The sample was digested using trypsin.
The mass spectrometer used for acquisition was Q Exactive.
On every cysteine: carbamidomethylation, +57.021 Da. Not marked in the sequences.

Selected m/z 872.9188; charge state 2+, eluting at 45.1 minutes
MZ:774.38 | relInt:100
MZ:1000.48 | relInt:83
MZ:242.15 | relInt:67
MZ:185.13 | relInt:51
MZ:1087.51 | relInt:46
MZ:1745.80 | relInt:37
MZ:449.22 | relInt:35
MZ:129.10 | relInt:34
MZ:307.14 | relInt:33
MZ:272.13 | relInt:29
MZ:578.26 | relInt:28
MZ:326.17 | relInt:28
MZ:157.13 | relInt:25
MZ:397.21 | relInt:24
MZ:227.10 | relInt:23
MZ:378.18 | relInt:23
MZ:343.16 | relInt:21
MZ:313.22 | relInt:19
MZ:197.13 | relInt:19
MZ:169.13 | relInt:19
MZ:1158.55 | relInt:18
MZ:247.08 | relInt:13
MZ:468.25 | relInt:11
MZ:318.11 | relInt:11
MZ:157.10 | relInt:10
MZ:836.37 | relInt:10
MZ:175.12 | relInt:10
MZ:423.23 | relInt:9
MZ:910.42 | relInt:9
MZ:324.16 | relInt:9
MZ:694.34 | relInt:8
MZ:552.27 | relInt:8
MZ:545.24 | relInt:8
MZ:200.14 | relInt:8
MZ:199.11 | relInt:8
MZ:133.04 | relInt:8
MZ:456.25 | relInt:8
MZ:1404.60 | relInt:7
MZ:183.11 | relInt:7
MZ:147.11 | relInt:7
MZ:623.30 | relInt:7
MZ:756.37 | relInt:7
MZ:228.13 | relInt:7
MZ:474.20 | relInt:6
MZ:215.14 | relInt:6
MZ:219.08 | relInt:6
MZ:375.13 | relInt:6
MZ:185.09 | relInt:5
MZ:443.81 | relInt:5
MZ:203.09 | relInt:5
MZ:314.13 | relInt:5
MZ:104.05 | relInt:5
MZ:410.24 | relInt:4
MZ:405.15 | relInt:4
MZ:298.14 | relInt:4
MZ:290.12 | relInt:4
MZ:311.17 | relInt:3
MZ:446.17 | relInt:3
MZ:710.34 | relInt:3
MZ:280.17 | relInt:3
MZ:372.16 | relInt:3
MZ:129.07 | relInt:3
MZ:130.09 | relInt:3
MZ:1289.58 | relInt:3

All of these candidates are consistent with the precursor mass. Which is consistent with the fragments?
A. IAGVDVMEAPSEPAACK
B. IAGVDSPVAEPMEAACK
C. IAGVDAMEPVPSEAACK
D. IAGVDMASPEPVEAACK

It's D: IAGVDMASPEPVEAACK.

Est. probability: 99%
Ions assigned:
104.05 imm(M)
129.07 AG internal
129.10 y1-18
130.09 y1-17
133.04 imm(C(cam))
147.11 y1
157.10 GV internal
157.13 a2
169.13 PV-28 internal
185.09 SP internal
185.13 b2
197.13 PV internal
199.11 PE-28 internal
203.09 MA internal
219.08 DM-28 internal
227.10 PE internal
228.13 AGV internal
242.15 b3
247.08 DM internal
272.13 GVD internal
290.12 y2-17
307.14 y2
314.13 SPE internal
318.11 DMA internal
324.16 PEP internal
326.17 EPV internal
343.16 AGVD internal
378.18 y3
397.21 PVEA internal
405.15 DMAS internal
423.23 PEPV internal
449.22 y4
456.25 b5
468.25 PVEAA internal
552.27 PEPVE internal
578.26 y5
623.30 PEPVEA internal
756.37 y7-18
774.38 y7
1000.48 y9
1087.51 y10
1158.55 y11
1289.58 y12
1404.60 y13